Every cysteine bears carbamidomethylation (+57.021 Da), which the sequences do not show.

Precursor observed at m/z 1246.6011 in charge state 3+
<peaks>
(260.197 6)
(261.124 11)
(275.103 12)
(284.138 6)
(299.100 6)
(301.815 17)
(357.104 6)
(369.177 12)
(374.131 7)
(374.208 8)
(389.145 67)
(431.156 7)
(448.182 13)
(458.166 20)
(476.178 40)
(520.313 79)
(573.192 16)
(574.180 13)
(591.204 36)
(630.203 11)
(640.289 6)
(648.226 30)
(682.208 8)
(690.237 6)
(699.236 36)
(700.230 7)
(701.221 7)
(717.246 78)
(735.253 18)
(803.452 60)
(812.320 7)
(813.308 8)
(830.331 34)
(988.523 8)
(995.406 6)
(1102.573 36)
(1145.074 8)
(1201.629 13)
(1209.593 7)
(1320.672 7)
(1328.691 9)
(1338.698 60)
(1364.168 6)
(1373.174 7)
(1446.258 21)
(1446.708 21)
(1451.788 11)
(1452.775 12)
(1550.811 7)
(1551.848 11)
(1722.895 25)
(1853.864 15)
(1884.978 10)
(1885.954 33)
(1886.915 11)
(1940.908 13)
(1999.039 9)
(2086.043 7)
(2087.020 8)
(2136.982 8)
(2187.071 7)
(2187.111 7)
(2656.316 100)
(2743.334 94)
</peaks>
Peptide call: (pyro)-QYNSDGSLFSPAAETTSLYGDVIHVNGQPWPYLK
Estimated probability: 99%
Also possible: none
Formula: C171H245N41O54; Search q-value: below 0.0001; Protein's organism: Sordaria macrospora; Precursor neutral mass: 3736.781 Da
Fragment ions: 2656.316 (y24), 2743.334 (y25), 520.313 (y4), 717.246 (b7-H2O), 389.145 (b3), 803.452 (y6), 1338.698 (y11), 476.178 (b4), 1102.573 (y9), 591.204 (b5), 830.331 (b8-H2O), 1885.954 (y16), 648.226 (b6), 1722.895 (y15), 458.166 (b4-H2O), 735.253 (b7), 573.192 (b5-H2O), 1201.629 (y10), 448.182 (a4), 574.180 (b5-NH3), 275.103 (b2), 369.177 (int. PAAE), 630.203 (b6-H2O), 261.124 (int. PY), 1451.788 (y12), 1999.039 (y17), 1328.691 (y24(2+)), 374.208 (int. PYL), 988.523 (y8), 2086.043 (y18), 1209.593 (y33(3+)), 2187.111 (y19), 374.131 (int. NSDG), 284.138 (int. PW), 995.406 (b9), 260.197 (y2)

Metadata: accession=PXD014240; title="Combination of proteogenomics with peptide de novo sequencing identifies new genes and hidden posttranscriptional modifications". Sample origin: Sordaria macrospora. Digestion enzyme: trypsin.